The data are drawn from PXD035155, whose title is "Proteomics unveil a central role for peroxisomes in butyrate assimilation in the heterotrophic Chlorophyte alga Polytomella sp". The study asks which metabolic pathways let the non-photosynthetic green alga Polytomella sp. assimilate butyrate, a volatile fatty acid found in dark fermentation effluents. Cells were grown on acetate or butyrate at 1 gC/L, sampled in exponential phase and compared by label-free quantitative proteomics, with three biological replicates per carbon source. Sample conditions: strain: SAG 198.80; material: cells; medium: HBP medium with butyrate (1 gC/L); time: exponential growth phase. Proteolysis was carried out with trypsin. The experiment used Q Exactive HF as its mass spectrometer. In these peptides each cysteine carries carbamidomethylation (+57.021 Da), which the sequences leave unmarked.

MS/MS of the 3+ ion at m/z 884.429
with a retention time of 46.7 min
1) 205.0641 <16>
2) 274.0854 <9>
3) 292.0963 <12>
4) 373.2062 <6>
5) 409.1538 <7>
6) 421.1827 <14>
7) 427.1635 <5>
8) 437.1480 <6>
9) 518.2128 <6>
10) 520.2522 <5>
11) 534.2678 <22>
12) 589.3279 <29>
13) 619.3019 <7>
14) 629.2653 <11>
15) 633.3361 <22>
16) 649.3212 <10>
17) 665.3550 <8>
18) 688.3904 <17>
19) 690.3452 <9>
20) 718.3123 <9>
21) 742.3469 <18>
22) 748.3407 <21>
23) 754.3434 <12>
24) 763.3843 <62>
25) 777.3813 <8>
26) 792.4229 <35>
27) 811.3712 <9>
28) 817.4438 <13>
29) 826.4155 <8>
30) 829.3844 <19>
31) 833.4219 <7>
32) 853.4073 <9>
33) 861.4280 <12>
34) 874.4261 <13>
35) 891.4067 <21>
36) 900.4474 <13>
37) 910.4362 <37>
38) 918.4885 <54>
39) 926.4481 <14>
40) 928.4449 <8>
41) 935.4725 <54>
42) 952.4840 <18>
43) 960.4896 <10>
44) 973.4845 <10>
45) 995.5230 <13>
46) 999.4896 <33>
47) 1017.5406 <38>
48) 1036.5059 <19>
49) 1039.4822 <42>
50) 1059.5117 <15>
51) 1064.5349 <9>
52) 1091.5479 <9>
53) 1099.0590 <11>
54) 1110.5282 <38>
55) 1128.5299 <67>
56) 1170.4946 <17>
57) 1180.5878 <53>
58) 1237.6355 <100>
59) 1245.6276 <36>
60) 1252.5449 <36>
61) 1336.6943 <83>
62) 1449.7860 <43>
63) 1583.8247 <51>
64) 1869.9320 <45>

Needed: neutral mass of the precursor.
Neutral mass: 2650.265 Da; formula: (m/z − 1.00728) × 3.

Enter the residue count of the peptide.
25 residues long.

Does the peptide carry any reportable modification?
Yes (oxidation on M1).

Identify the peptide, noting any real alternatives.
M[Oxidation]GSYPMVPGHEIVGYVTEVGANVTK
Reliability: 99%
Lower-ranked matches: -

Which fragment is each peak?
m/z 205.0641: b2
m/z 274.0854: b3-H2O
m/z 292.0963: b3
m/z 421.1827: internal-PGHE
m/z 437.1480: b4-H2O
m/z 534.2678: internal-PGHEI
m/z 589.3279: y6
m/z 619.3019: internal-PMVPGH
m/z 633.3361: internal-PGHEIV
m/z 688.3904: y7
m/z 817.4438: y8
m/z 918.4885: y9
m/z 935.4725: y18^2
m/z 1017.5406: y10
m/z 1099.0590: y21^2
m/z 1180.5878: y22^2
m/z 1237.6355: y12
m/z 1336.6943: y13
m/z 1449.7860: y14
m/z 1869.9320: y18

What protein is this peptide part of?
Enoyl reductase (ER) domain-containing protein (PPAR00522_LOCUS9525, A0A7S0UZI6, Polytomella parva), residues 132 to 156.